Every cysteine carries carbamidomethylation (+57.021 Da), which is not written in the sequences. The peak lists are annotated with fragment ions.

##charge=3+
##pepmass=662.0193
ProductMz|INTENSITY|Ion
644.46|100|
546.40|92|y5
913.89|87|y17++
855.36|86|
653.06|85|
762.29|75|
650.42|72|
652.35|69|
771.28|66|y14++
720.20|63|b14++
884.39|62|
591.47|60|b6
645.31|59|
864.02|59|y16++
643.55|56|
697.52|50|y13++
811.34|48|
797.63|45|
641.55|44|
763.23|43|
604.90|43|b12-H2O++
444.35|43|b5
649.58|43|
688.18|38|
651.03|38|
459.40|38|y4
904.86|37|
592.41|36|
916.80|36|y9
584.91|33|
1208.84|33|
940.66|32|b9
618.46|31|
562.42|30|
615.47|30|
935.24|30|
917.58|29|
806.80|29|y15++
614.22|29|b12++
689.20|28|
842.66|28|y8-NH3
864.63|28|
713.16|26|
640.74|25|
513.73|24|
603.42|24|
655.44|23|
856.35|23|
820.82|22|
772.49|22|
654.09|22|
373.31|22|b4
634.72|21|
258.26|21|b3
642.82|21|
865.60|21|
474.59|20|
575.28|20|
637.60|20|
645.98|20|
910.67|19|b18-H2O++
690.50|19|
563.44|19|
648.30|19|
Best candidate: SAVDAFSYVQGTVLSLAQK
Posterior probability: 99%
Calculated monoisotopic mass: 1983.0313 Da
Share of listed intensity explained: 32%
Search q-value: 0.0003

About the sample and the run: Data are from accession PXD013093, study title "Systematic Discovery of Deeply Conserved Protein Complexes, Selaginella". The specimen is from Selaginella moellendorffii. enzyme=trypsin. Data were collected on Orbitrap Fusion Lumos. Fragment tolerance: 0.5 m/z.